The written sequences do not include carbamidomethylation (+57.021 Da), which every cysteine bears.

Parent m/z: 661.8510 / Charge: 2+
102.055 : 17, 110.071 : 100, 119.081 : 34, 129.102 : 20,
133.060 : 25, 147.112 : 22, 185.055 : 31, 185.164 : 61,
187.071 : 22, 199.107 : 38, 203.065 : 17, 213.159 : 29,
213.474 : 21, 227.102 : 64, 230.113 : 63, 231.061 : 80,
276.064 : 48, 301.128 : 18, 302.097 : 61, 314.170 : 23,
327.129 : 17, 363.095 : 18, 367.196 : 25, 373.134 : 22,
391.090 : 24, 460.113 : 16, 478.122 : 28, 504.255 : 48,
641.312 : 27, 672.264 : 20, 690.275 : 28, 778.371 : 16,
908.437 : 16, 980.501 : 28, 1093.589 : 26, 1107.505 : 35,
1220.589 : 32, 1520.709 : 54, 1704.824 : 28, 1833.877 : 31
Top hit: TQLSQYIENVK
Reliability: 90%
Formula: C58H95N15O20 | Explained intensity: 13% | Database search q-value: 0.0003 | Protein match: Apolipoprotein A-I precursor (apoa1.S, Q7SZA1) | Position in protein: 210-220 | Organism: Xenopus laevis | Neutral mass: 1321.687 Da
Assignments: 147.112 (y1), 980.501 (y8), 1093.589 (y9), 230.113 (b2), 129.102 (y1-H2O), 102.055 (Imm-E)

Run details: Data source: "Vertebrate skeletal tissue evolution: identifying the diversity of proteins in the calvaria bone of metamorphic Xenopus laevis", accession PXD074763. Origin (species): Xenopus laevis. Conditions of this sample: material: calvaria bone (frontoparietal); time: stage NF60 (metamorphic tadpole). For digestion, trypsin was used. MS used: Q Exactive HF-X. The peak lists were processed by MaxQuant, which moves fragments of known charge to their 1+ m/z.